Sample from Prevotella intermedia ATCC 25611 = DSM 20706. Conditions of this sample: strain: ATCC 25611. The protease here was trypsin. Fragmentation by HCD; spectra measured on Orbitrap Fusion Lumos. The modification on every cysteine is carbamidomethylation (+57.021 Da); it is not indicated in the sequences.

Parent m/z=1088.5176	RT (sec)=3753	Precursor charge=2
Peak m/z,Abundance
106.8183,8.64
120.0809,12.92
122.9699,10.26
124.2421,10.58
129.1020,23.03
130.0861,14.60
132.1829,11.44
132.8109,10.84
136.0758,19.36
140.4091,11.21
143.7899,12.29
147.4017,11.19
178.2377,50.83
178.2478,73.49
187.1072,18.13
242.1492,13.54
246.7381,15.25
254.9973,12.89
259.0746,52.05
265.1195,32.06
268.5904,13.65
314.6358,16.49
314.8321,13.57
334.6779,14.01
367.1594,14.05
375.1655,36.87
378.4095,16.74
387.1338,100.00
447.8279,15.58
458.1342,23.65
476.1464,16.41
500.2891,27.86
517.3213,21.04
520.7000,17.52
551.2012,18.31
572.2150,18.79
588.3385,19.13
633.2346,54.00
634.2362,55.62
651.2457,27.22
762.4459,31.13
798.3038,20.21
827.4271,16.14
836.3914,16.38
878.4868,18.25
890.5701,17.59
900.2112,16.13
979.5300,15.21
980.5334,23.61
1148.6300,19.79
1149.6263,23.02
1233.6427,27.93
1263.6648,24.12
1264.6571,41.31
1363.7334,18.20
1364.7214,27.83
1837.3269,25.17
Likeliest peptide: [Gln->pyro-Glu]-QM[Oxidation]QYTYVDGLTDFVQQLK, 90%
Explained intensity: 30%
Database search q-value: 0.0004
Observed mass: 2175.021 Da
Assigned peaks: b3 (387.1338), b5-H2O (633.2346), b2 (259.0746), y6 (762.4459), b5 (651.2457), y11 (1263.6648), y1-H2O (129.1020), y10 M+1 (1149.6263), y10 (1148.6300), imm Y (136.0758), y1-NH3 (130.0861), imm F (120.0809)